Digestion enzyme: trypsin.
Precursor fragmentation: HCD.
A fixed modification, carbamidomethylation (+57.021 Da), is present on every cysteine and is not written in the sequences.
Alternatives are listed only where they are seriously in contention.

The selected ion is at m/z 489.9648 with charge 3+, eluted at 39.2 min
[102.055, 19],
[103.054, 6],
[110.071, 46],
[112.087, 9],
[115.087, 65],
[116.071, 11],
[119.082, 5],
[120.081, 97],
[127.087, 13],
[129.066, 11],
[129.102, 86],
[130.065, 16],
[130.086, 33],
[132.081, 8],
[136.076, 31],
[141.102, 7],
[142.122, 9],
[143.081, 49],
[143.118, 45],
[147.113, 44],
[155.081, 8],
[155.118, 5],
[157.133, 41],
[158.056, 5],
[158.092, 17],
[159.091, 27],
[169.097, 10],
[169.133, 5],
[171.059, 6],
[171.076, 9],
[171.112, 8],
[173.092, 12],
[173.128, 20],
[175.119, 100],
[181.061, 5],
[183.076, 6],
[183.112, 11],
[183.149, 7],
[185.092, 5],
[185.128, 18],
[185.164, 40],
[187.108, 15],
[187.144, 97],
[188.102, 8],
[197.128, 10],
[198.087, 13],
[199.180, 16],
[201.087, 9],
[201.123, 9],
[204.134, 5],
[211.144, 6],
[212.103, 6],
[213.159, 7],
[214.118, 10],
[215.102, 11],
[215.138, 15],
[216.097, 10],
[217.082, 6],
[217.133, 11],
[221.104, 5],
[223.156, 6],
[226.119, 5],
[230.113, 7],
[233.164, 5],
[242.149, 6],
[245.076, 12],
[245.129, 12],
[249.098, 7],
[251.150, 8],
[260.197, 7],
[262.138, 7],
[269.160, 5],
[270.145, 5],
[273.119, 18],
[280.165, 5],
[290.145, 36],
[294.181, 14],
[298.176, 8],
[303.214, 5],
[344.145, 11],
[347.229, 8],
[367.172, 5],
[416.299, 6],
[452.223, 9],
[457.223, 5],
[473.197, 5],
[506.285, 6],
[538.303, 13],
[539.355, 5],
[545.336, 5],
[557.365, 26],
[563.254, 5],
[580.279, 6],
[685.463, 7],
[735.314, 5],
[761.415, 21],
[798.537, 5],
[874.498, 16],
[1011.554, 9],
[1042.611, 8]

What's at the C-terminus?
The residue is lysine (K).

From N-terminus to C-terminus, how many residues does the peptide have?
Length: 14 residues.

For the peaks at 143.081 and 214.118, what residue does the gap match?
Delta = 71.037; match: alanine (A) (residue mass 71.037).

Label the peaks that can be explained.
mz,ion
147.11,y1 +K
260.20,y2 +I
347.23,y3 +S
557.37,y5 +PI
685.46,y6 +K
798.54,y7 +I
1042.61,y9 +DE
143.08,b2 +AA
214.12,b3 +A
129.10,y1-18
130.09,y1-17
539.36,y5-18
115.09,a2
102.06,immonium E

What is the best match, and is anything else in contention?
1. AAAIVDEIKPISIK (confidence 0.99)

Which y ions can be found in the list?
y1, y2, y3, y5, y6, y7 and y9.

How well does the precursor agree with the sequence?
The calculated m/z comes out at 489.9642, for an error of +1.2 ppm.

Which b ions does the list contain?
b2 and b3.